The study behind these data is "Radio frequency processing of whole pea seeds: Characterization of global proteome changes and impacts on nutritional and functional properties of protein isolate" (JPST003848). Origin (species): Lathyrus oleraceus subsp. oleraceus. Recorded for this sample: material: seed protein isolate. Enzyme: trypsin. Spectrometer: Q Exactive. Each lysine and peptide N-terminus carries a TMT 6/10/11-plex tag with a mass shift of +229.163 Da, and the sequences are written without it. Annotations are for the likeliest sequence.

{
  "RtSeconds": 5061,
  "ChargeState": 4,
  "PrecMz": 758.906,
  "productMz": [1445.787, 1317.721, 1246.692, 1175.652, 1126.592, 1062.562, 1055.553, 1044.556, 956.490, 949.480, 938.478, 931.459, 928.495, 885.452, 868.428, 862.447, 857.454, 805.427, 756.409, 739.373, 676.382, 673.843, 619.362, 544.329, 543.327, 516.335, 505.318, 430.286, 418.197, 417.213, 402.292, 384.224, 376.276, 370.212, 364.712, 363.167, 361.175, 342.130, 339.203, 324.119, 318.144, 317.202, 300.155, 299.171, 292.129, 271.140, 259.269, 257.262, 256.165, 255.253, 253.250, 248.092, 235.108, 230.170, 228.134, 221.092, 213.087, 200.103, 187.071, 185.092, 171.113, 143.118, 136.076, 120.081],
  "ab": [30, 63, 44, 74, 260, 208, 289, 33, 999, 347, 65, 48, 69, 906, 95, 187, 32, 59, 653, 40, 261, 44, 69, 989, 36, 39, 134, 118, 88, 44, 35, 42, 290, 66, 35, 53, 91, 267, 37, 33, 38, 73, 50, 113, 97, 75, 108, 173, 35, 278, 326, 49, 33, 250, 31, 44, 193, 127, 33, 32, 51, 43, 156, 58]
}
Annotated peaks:
- y1+, 376.276
- y2+, 505.318
- y3+, 619.362
- y4+, 676.382
- y5+, 805.427
- y6+, 862.447
- y7+, 949.480
- y8+, 1062.562
- y9+, 1175.652
- y10+, 1246.692
- y11+, 1317.721
- y12+, 1445.787
- b1+, 317.202
- b2+, 430.286
- b3+, 544.329
- b5+, 756.409
- b6+, 885.452
- b7+, 956.490
- b8+, 1055.553
- b9+, 1126.592
- y8-H2O+, 1044.556
- b6-NH3+, 868.428
- b7-H2O+, 938.478
- a2+, 402.292
- a3+, 516.335
- a6+, 857.454
- a7+, 928.495
- internal AV-CO, 143.118
- internal AV, 171.113
- internal PD-CO, 185.092
- internal GE, 187.071
- internal QA, 200.103
- internal PD, 213.087
- internal YG, 221.092
- internal IN, 228.134
- internal AY, 235.108
- internal AAI, 256.165
- internal QAA, 271.140
- internal AYG, 292.129
- internal AVQ, 299.171
- internal EAV, 300.155
- internal PDE-H2O, 324.119
- internal PDE, 342.130
- internal AYGA, 363.167
- internal QAAI, 384.224
- imm Y, 136.076
- tag ion, 230.170
Best match: SINPDEAVAYGAAVQAAILSGEGNEK
Confidence: 99%
Elemental formula: C126[13C]8H216N32[15N]2O45; Theoretical neutral mass: 3031.5868 Da; Matched intensity: 84%; Bond coverage: 20 of 25; Neutral mass: 3031.595 Da